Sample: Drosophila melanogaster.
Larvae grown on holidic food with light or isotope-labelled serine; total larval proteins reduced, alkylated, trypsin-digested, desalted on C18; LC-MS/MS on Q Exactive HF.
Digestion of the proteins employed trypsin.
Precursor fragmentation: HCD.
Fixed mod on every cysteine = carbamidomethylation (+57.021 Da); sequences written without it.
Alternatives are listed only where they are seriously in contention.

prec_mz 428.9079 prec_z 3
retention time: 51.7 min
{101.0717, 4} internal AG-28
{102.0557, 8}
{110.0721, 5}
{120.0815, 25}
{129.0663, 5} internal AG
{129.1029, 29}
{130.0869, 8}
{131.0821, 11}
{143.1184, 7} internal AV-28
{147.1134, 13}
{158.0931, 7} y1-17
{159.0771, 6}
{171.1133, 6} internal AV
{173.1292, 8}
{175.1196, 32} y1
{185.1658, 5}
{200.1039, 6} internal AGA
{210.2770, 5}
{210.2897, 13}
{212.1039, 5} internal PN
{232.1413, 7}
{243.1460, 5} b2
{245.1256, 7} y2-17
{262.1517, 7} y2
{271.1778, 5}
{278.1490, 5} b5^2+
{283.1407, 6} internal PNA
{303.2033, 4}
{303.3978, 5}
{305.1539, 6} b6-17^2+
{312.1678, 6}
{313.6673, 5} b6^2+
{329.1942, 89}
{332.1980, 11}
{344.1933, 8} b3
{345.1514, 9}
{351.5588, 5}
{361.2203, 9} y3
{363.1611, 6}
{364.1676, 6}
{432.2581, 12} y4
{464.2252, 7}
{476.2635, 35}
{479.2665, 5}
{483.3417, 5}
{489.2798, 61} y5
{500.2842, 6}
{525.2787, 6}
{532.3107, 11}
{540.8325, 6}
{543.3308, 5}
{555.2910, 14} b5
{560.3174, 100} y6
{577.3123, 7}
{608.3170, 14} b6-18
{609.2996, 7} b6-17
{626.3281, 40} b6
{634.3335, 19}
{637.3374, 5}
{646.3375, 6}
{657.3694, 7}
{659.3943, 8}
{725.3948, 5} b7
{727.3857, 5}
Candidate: NKTPNAVAGAVSR
P(correct): 99%
Modified residues: none
Share of listed intensity explained: 47%
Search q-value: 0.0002